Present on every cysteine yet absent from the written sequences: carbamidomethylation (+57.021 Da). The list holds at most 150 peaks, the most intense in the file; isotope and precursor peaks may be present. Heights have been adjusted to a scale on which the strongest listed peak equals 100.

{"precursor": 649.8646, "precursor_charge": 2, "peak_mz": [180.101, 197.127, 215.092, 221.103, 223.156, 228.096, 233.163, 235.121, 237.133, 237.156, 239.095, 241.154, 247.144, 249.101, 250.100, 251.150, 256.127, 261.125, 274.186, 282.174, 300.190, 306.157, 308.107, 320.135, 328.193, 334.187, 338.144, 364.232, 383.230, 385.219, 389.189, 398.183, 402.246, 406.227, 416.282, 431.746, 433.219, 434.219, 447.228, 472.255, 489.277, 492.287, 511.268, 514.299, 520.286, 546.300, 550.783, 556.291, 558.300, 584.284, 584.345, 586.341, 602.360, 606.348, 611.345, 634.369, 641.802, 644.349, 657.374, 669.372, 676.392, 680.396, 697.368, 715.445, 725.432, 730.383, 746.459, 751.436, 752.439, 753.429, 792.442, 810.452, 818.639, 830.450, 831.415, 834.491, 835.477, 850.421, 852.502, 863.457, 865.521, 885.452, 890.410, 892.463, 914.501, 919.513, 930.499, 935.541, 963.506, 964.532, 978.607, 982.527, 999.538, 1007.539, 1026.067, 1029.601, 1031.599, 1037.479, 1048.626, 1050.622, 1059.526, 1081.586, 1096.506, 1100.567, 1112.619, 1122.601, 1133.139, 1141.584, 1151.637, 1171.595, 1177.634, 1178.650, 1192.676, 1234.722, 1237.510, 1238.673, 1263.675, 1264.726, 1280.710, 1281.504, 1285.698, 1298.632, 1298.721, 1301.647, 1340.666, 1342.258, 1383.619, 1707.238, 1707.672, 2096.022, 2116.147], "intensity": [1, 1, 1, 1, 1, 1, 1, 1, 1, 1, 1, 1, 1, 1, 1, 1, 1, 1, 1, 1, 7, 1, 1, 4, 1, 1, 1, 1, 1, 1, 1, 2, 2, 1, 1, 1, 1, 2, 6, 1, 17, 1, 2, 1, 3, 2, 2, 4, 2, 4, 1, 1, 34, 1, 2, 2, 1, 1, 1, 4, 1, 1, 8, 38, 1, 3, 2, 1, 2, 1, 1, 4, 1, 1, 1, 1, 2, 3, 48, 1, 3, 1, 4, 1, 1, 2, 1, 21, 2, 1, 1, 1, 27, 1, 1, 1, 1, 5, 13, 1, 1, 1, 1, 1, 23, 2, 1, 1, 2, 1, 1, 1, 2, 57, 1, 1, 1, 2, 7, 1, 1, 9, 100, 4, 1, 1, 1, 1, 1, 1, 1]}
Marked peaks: 274.186 y2 +VR, 402.246 y3 +Q, 489.277 y4 +S, 602.360 y5 +L, 715.445 y6 +L, 852.502 y7 +H, 999.538 y8 +M(ox), 1112.619 y9 +I, 606.348 y10^2 +V, 300.190 b3 +SVI, 447.228 b4 +M(ox), 584.284 b5 +H, 697.368 b6 +L, 810.452 b7 +L, 385.219 y3-NH3, 472.255 y4-NH3, 584.345 y5-H2O, 834.491 y7-H2O, 835.477 y7-NH3, 935.541 y8-CH4SO, 1048.626 y9-CH4SO, 383.230 b4-CH4SO, 520.286 b5-CH4SO, 746.459 b7-CH4SO, 792.442 b7-H2O, 1007.539 b9-H2O, 556.291 a5, 669.372 a6, 1298.721 precursor, 223.156 internal-HL-CO, 251.150 internal-HL, 261.125 internal-IM(ox), 364.232 internal-HLL, 398.183 internal-IM(ox)H, 511.268 internal-IM(ox)HL
Shortlist:
1. SVIM(ox)HLLSQVR - 99%
Modifications: oxidation on M4 | Mass error: -2.3 ppm | Cleavages seen: 9 of 10 | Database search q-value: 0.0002 | Protein: Oxysterol-binding protein-related protein 9 (Osbpl9, A2A8Z1) | Location: 373-383 | Stretches of unproven order: V10-R11

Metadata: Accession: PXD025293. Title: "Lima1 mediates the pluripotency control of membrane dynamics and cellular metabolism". The sample is from Mus musculus. The sample: treatment: proximity-dependent biotinylation of Lima1 interactors; extract: anti-biotin antibody enrichment of biotinylated peptides. Protein cleavage by trypsin. Acquisition was done on timsTOF Pro. Fragment peaks have been charge-reduced to 1+ wherever their charge could be determined.